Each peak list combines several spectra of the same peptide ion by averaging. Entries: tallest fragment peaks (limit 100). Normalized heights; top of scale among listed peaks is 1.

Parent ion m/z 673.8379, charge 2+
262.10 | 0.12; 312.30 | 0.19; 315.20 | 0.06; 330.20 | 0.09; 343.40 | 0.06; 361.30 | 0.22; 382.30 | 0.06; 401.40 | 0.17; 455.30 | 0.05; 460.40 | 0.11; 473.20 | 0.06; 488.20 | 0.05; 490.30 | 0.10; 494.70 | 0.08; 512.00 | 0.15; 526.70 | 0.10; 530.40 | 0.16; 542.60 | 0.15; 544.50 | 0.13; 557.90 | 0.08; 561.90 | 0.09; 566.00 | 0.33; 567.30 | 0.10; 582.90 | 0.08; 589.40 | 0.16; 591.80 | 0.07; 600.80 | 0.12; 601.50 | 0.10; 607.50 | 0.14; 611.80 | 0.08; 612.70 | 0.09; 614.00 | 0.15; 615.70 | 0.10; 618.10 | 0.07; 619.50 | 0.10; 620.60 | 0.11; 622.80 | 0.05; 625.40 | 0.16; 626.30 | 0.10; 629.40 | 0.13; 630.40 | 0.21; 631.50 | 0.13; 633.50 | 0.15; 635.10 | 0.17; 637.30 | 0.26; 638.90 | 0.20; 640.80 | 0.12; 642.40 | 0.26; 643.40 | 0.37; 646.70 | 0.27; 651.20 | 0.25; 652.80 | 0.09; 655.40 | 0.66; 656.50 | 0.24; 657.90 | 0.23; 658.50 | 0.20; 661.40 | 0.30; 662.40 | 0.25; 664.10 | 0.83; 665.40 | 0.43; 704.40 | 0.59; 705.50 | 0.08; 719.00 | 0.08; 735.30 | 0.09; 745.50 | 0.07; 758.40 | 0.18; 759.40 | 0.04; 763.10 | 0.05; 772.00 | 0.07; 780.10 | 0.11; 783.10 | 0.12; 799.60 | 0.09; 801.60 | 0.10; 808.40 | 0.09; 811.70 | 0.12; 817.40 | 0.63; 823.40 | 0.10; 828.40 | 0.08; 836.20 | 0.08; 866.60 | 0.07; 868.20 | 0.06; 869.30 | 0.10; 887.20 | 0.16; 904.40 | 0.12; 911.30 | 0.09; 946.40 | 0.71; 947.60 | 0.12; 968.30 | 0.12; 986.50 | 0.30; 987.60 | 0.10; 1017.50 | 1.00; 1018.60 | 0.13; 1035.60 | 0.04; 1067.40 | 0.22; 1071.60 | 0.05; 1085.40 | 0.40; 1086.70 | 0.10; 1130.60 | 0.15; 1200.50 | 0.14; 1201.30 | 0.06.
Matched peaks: 262.10 = y2, 312.30 = b3-H2O, 330.20 = b3, 361.30 = y3, 401.40 = b4, 460.40 = y4, 530.40 = b5, 566.00 = y10^2, 589.40 = y5, 625.40 = b6-H2O, 643.40 = b6, 704.40 = y6, 705.50 = y6 iso1, 758.40 = b7, 759.40 = b7 iso1, 817.40 = y7, 869.30 = b8-H2O, 946.40 = y8, 947.60 = y8 iso1, 986.50 = b9, 987.60 = b9 iso1, 1017.50 = y9, 1018.60 = y9 iso1, 1085.40 = b10, 1130.60 = y10, 1200.50 = b11, 1201.30 = b11 iso1
Top hit: DTIAELDEVVDK
Confidence: confident, 99%
Formula: C57H95N13O24 | Explained intensity: 40% | Protein's organism: Schizosaccharomyces pombe

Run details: The sample was prepared from Schizosaccharomyces pombe. Dissociation method: CID. Fragment m/z values are accurate only to about 0.5.